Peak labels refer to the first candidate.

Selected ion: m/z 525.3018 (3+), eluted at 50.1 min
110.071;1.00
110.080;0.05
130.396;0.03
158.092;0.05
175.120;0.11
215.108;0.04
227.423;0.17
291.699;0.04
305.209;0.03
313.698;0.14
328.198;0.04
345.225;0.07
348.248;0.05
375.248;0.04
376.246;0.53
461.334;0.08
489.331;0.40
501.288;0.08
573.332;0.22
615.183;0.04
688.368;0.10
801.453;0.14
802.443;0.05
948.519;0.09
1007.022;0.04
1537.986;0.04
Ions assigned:
175.120: y1 +R
345.225: y3 +LG
573.332: y5 +VE
688.368: y6 +D
801.453: y7 +L
948.519: y8 +F
376.246: b1 +(itraq8)-A
489.331: b2 +I
313.698: b3^2 +H
501.288: b6^2 +FLD
158.092: y1-NH3
328.198: y3-NH3
348.248: a1
461.334: a2
110.071: imm(H)
Possible identities:
1. (itraq8)-AIHFLDVELGR, probability 0.99
Theoretical neutral mass: 1572.8931 Da
Error: -6.0 ppm
Matched intensity: 84%
Bond coverage: 8 of 10
Protein's organism: Capra hircus
Observed mass: 1572.884 Da

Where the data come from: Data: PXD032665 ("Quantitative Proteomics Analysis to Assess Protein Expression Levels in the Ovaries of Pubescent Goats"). The sample originates from Capra hircus. Conditions of this sample: strain: Anhui white goat; material: ovary; itraq mix: prepubertal and pubertal ovaries. The proteins had been digested by trypsin. Measured on Q Exactive HF.